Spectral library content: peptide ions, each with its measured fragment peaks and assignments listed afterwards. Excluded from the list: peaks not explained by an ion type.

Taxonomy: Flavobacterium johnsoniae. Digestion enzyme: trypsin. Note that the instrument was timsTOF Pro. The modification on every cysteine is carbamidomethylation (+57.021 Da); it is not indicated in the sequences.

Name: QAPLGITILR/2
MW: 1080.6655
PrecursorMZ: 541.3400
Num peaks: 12
215.140 6 internal-IT
271.172 3 y2-NH3
280.127 10 b3-NH3
401.291 3 y3
450.230 9 b5-NH3
502.332 33 y4
595.377 2 internal-PLGITI
615.422 21 y5
672.435 82 y6
785.519 35 y7
882.576 100 y8
953.606 9 y9
Estimated confidence: 99%

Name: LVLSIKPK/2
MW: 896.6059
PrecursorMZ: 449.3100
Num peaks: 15
213.156 6 b2
244.164 12 y2
282.182 3 internal-VLS-H2O
296.197 5 internal-LSI-H2O
300.189 1 internal-VLS
314.207 2 internal-LSI
329.215 9 internal-SIK
372.265 7 y3
395.258 3 b4-H2O
426.271 2 internal-SIKP
442.299 10 internal-LSIK
485.342 4 y4
572.375 39 y5
685.460 100 y6
784.526 9 y7
Estimated confidence: 99%

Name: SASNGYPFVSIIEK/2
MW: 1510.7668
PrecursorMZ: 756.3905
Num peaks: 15
343.123 3 b4-NH3
389.237 5 y3
417.169 8 b5
466.772 3 y8^2
544.315 3 internal-PFVSI
552.240 12 a6
562.223 13 b6-H2O
563.208 12 b6-NH3
580.236 9 b6
589.355 15 y5
688.424 9 y6
835.492 8 y7
932.545 100 y8
1095.614 11 y9
1152.624 3 y10
Estimated confidence: 99%

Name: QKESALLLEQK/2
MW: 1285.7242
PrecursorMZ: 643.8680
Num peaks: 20
239.150 53 b2-H2O
240.131 47 b2-NH3
258.141 17 y2-NH3
369.177 20 b3-NH3
386.203 26 b3
404.217 40 y3
507.287 34 y9-NH3^2
517.300 19 y4
526.260 20 b5-H2O
579.835 15 y10^2
630.382 51 y5
640.331 40 b6-NH3
743.467 46 y6
752.439 33 b7-H2O
753.416 17 b7-NH3
814.501 13 y7
865.511 35 b8-H2O
901.544 71 y8
995.549 12 b9-NH3
1030.583 100 y9
Estimated confidence: 99%